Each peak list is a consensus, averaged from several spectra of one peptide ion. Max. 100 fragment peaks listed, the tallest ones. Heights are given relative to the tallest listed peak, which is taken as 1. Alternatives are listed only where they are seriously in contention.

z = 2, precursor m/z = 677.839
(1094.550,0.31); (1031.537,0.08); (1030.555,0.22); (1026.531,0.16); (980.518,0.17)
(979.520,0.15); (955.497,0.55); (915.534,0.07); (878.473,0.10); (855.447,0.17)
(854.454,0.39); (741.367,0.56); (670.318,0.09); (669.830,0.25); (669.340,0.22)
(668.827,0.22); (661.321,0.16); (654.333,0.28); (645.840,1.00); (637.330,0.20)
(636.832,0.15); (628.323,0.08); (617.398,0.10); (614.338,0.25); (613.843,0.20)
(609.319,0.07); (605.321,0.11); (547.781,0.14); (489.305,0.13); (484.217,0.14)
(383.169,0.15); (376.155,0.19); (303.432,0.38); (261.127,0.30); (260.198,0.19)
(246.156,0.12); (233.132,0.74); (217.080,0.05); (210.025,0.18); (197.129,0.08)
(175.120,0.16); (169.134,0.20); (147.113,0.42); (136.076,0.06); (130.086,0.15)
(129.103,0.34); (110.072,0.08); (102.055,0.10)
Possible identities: {"M[+15.9949]LDTNM[+15.9949]KTQLK": "99%"}
PTMs: oxidation on M1 and oxidation on M6 | Chemical formula: C55H99N15O20S2 | Source protein: Alkyl hydroperoxide reductase subunit F (ahpF, P35340) | Residues: 1-11
Peak assignments: 147.113: y1; 260.198: y2; 489.305: y4; 617.398: y5; 878.473: y7; 979.520: y8; 1094.550: y9; 547.781: y9++; 261.127: b2; 376.155: b3; 484.217: b8++; 129.103: y1-H2O; 130.086: y1-NH3; 915.534: y8-CH4SO; 1030.555: y9-CH4SO; 197.129: b2-CH4SO; 233.132: a2; 645.840: prec-CH4SO++; 668.827: prec-H2O++; 669.340: prec-H2O++ M+1; 980.518: y8 M+1

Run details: The analysed material came from Escherichia coli. Precursors were fragmented using HCD.